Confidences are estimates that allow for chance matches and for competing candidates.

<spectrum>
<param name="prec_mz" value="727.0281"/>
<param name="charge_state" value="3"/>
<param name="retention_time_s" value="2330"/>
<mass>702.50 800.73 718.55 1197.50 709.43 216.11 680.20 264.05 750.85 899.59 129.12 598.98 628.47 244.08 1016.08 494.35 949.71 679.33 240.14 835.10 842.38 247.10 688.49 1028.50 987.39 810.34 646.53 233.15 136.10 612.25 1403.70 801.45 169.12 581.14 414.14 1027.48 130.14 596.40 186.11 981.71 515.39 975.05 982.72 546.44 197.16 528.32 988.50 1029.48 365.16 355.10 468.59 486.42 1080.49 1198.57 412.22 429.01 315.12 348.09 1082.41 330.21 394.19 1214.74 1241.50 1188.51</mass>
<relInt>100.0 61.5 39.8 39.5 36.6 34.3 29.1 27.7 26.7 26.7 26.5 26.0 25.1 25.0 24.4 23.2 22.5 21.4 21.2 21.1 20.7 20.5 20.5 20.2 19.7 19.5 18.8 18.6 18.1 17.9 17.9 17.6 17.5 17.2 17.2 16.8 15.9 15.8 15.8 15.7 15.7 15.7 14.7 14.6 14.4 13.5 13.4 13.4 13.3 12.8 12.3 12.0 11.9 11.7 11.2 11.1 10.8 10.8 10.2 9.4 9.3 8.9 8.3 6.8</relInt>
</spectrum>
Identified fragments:
- immonium Y, 136.10
- b2-NH3, 169.12
- b2, 186.11
- y2-NH3, 247.10
- y2, 264.05
- y3-NH3, 348.09
- y3, 365.16
- b9 2+, 494.35
- b11 2+, 581.14
- b6-NH3, 596.40
- y6, 679.33
- b13 2+, 702.50
- b7-H2O, 709.43
- b14 2+, 750.85
- b15 2+, 800.73
- b16-H2O 2+, 835.10
- b9, 987.39
- b9 isotope, 988.50
- b13, 1403.70
Proposed sequence: KGIGKENPYSSLEPVSQTNM
Chance of being right: 0.90
PTMs: none
Molecular formula: C93H151N25O33S
Precursor error: -0.1 ppm
Share of listed intensity explained: 38%
Bond coverage: 8 of 19
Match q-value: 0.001
Precursor neutral mass: 2178.062 Da
Order not fixed by the main ion series: K1-G2, I3-Y9, L12-E13, S16-Q17, N19-M20

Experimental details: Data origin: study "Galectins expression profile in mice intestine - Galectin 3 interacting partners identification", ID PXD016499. Sample: Mus musculus. The enzyme used for digestion was trypsin. Fragmented using HCD. Expect fragment mass errors of up to 0.5 m/z.